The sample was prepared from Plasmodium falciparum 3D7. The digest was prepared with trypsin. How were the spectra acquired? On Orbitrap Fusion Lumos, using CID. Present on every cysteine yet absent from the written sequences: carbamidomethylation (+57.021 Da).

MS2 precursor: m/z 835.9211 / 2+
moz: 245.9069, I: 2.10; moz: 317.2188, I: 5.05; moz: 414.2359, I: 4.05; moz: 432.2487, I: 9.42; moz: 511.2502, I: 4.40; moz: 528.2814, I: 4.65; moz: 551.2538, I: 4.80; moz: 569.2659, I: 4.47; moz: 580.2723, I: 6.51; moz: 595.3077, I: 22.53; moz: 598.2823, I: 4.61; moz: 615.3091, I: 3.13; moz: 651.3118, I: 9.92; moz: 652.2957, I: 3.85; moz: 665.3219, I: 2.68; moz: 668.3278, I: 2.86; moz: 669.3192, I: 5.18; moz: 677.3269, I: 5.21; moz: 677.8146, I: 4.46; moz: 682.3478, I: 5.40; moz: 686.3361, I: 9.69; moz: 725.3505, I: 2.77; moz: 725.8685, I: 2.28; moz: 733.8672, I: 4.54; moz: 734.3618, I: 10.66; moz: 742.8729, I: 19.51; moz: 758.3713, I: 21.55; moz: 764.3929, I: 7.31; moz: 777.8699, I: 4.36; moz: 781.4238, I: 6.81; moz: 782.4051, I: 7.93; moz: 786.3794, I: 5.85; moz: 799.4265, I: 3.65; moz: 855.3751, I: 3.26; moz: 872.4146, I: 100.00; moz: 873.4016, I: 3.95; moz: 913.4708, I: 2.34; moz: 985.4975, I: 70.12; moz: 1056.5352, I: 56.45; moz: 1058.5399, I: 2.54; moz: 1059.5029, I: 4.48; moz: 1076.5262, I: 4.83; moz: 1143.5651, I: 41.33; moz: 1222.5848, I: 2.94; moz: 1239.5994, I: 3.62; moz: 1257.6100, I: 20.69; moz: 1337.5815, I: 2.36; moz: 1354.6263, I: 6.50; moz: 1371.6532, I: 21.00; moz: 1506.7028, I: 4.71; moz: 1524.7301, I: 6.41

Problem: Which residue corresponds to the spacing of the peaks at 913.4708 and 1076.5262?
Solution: Measured gap 163.0554 versus residue mass 163.0633: a match to tyrosine (Y).

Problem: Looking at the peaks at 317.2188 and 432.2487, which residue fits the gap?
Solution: The match is aspartate (D): gap 115.0299, residue mass 115.0269.

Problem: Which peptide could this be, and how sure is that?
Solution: VSINNSAINYYDAVK [99%]

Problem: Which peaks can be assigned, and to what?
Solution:
y3 317.2188
y4 432.2487
y5 595.3077
y6 758.3713
y7 872.4146
y8 985.4975
y9 1056.5352
y10 1143.5651
y11 1257.6100
y12 1371.6532
y13^2 742.8729
b4 414.2359
b5 528.2814
b6 615.3091
b8 799.4265
b9 913.4708
b10 1076.5262
b11 1239.5994
b12 1354.6263
b14 1524.7301
y12-H2O^2 677.3269
y12-NH3^2 677.8146
y13-H2O^2 733.8672
y13-NH3^2 734.3618
y14-NH3^2 777.8699
b5-NH3 511.2502
b6-NH3 598.2823
b7-NH3 669.3192
b8-H2O 781.4238
b8-NH3 782.4051
b10-NH3 1059.5029

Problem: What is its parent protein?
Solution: Ring-infected erythrocyte surface antigen (PF3D7_1149200, Q8IHN1), residues 381 to 395.

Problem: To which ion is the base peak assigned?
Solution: m/z: 872.4146 | Ion: y7 | Description: the last 7 residues (NYYDAVK), charge 1+